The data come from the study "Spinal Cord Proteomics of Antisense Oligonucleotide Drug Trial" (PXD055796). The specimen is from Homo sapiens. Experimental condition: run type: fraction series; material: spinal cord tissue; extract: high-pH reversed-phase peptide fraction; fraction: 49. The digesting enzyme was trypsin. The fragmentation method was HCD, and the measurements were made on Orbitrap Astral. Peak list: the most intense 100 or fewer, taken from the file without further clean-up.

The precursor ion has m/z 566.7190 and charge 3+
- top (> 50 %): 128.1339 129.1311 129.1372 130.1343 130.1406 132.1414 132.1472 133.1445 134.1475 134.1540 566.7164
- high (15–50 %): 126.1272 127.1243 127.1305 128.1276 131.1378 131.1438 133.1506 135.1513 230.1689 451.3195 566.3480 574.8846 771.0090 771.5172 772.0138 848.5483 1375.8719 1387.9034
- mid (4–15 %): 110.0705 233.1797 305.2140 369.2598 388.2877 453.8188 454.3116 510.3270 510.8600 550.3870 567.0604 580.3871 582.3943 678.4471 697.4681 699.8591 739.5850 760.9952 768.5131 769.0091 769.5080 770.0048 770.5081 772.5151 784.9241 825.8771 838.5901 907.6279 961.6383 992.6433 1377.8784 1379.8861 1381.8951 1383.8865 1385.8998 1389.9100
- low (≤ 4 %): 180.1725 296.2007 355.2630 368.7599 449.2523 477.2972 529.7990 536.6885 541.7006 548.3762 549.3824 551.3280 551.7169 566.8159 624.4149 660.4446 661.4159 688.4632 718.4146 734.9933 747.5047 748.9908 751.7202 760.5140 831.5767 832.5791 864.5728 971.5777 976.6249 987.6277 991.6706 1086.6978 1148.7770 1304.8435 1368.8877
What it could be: {"[TMTpro]-K[TMTpro]LGIQVK[TMTpro]": "highly likely", "[TMTpro]-K[TMTpro]IGLQVK[TMTpro]": "less likely"}
The sequence fits with Ile and with Leu.
Mods: a TMTpro tag on the N-terminus, a TMTpro tag on K1 and a TMTpro tag on K7
Calculated monoisotopic mass: 1697.1385 Da
Explained intensity: 72%
Bonds covered: 6 of 6
Observed mass: 1697.135 Da
Order not fixed by the main ion series: none
Assignments (best match):
  451.3195 y1+
  550.3870 y2+
  678.4471 y3+
  848.5483 y5+
  961.6383 y6+
  369.2598 b1++
  907.6279 b3+
  454.3116 b3++
  510.8600 b4++
  1148.7770 b5+
  574.8846 b5++
  624.4149 b6++
  661.4159 y3-NH3+
  832.5791 b2-H2O+
  566.7164 p+++
  305.2140 intact tag
  126.1272 reporter ion
  127.1243 reporter ion
  127.1305 reporter ion
  128.1276 reporter ion
  128.1339 reporter ion
  129.1311 reporter ion
  129.1372 reporter ion
  130.1343 reporter ion
  130.1406 reporter ion
  131.1378 reporter ion
  131.1438 reporter ion
  132.1414 reporter ion
  132.1472 reporter ion
  133.1445 reporter ion
  133.1506 reporter ion
  134.1475 reporter ion
  134.1540 reporter ion
  135.1513 reporter ion